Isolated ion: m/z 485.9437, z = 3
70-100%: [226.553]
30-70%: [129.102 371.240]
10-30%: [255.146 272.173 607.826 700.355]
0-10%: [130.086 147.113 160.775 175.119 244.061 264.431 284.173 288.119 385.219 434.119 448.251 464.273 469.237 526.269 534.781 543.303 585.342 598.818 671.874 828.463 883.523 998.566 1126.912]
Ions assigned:
  147.11 y1+ +K
  284.17 y2+ +H
  385.22 y3+ +T
  585.34 y5+ +TV
  700.36 y6+ +D
  828.46 y7+ +K
  464.27 y8++ +V
  998.57 y9+ +A
  543.30 y10++ +S
  607.83 y11++ +E
  671.87 y12++ +K
  448.25 y12+++
  129.10 y1-H2O+
  130.09 y1-NH3+
  534.78 y10-NH3++
  598.82 y11-H2O++
  288.12 int(ESA)
Candidate: LKESAVKDTVTHK - 0.99
Precursor mass error: -0.0 ppm | Explained intensity: 45% | Bonds covered: 11 of 12 | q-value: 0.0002 | Observed mass: 1454.809 Da

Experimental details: The sample is from Fervidobacterium gondwanense DSM 13020. The sample: strain: DSM 13020; genome: CP126501. The digest was prepared with trypsin. Acquisition was done on Orbitrap Exploris 480.